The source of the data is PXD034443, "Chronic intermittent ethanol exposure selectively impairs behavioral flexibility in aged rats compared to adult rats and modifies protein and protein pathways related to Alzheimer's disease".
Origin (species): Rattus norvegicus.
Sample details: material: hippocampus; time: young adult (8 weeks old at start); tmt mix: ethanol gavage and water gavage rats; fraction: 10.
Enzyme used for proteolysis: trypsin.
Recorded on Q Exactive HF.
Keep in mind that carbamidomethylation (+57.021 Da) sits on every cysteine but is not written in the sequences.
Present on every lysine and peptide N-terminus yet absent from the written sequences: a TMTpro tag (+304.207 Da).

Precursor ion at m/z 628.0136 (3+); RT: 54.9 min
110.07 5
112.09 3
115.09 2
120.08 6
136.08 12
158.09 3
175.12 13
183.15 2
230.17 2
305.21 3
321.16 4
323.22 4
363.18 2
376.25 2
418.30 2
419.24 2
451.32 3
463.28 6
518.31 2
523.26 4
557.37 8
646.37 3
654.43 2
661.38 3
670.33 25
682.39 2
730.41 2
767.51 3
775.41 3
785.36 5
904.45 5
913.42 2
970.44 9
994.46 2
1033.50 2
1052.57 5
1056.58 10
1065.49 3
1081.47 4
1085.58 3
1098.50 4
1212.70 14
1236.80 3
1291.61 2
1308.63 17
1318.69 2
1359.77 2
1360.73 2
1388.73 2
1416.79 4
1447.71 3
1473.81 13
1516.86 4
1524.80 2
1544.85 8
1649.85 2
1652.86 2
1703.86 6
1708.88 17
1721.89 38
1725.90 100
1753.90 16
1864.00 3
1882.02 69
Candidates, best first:
#1 LRPLQGQDFGGAYR (high)
Explained intensity: 48%
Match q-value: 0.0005
Cleavage: one end was not made by the enzyme
Fragment matches: immonium R-NH3 at 112.09, immonium F at 120.08, immonium Y at 136.08, y1-NH3 at 158.09, y1 at 175.12, intact tag at 305.21, y2-NH3 at 321.16, b1 at 418.30, y5 at 523.26, b2-NH3 at 557.37, b3-NH3 at 654.43, y6 at 670.33, b4-NH3 at 767.51, y7 at 785.36, y8 at 913.42, y9 at 970.44, y10-NH3 at 1081.47, y10 at 1098.50, b8 at 1212.70, y12-NH3 at 1291.61, y12 at 1308.63, b9 at 1359.77, b10 at 1416.79, y13-NH3 at 1447.71, b11 at 1473.81, a12 at 1516.86, b12 at 1544.85, precursor at 1882.02